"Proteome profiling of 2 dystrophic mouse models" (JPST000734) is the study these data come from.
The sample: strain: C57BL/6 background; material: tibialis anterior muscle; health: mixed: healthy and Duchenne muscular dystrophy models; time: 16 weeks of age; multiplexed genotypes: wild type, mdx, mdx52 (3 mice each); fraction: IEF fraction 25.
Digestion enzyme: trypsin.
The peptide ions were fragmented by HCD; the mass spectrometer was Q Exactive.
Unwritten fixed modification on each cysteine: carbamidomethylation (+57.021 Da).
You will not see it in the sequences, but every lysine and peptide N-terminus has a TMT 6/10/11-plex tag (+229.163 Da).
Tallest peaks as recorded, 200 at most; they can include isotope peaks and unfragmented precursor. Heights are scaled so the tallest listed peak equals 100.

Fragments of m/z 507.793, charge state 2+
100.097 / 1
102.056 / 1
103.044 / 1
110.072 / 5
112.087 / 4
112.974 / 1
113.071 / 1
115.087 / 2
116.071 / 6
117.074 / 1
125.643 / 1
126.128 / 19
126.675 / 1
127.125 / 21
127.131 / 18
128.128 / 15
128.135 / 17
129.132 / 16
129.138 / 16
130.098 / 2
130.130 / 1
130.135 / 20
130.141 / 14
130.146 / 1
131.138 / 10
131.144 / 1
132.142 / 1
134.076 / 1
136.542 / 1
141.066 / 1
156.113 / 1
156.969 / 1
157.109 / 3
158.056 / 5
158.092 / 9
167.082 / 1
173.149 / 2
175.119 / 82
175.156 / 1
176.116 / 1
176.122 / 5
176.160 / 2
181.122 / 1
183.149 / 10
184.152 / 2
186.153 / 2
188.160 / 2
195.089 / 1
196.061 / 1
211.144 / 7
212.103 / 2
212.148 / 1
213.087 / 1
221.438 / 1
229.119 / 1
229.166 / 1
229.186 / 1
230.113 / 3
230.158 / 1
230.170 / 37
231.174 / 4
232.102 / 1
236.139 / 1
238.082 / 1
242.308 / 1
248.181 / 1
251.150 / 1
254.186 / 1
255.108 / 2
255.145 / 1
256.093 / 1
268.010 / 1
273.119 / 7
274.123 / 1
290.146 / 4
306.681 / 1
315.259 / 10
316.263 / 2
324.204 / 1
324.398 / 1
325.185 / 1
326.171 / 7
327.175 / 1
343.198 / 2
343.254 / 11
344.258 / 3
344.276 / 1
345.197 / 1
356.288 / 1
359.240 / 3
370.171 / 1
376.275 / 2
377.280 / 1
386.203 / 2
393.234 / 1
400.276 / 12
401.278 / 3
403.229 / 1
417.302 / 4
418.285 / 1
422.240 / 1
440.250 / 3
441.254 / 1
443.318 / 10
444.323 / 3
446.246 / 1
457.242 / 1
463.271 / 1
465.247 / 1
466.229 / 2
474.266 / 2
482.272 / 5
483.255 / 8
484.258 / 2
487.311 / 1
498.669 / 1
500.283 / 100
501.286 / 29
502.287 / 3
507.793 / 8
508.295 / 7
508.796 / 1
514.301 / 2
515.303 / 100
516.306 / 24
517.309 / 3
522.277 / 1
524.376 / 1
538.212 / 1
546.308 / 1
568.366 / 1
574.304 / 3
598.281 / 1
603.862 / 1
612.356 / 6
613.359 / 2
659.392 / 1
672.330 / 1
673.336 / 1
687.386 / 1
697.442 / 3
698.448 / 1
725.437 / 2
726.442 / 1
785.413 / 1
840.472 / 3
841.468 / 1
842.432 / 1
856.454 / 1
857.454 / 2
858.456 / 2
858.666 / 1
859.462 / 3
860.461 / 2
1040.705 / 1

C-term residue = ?
Arginine, symbol R.

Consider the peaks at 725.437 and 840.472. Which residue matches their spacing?
The step is 115.035; aspartate (D) has residue mass 115.027 and matches it.

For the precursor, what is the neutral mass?
1013.571 Da, from (m/z − 1.00728) × 2.

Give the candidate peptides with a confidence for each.
IGDPLDR 99%

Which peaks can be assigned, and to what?
112.087 immonium R-NH3
126.128 tag reporter
127.125 tag reporter
127.131 tag reporter
128.128 tag reporter
128.135 tag reporter
129.132 tag reporter
129.138 tag reporter
130.130 tag reporter
130.135 tag reporter
130.141 tag reporter
130.146 tag reporter
131.138 tag reporter
131.144 tag reporter
132.142 tag reporter isotope
157.109 y1-H2O+
158.092 y1-NH3+
175.119 y1+
176.122 y1+ isotope
183.149 internal PL-CO
184.152 internal PL-CO isotope
211.144 internal PL
212.148 internal PL isotope
213.087 internal DP
229.119 internal LD
230.170 intact tag
231.174 intact tag isotope
273.119 y2-NH3+
274.123 y2-NH3+ isotope
290.146 y2+
315.259 a1+
316.263 a1+ isotope
326.171 internal DPL
327.175 internal DPL isotope
343.254 b1+
344.258 b1+ isotope
386.203 y3-NH3+
400.276 b2+
401.278 b2+ isotope
403.229 y3+
482.272 y4-H2O+
483.255 y4-NH3+
484.258 y4-NH3+ isotope
487.311 a3+
500.283 y4+
501.286 y4+ isotope
502.287 y4+ 2nd isotope
507.793 prec++
508.295 prec++ isotope
508.796 prec++ 2nd isotope
515.303 b3+
516.306 b3+ isotope
517.309 b3+ 2nd isotope
598.281 y5-NH3+
612.356 b4+
613.359 b4+ isotope
672.330 y6+
673.336 y6+ isotope
697.442 a5+
698.448 a5+ isotope
725.437 b5+
726.442 b5+ isotope
840.472 b6+
841.468 b6+ isotope

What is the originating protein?
Mitochondrial 10-formyltetrahydrofolate dehydrogenase (Aldh1l2, Q8K009), residues 757 to 763.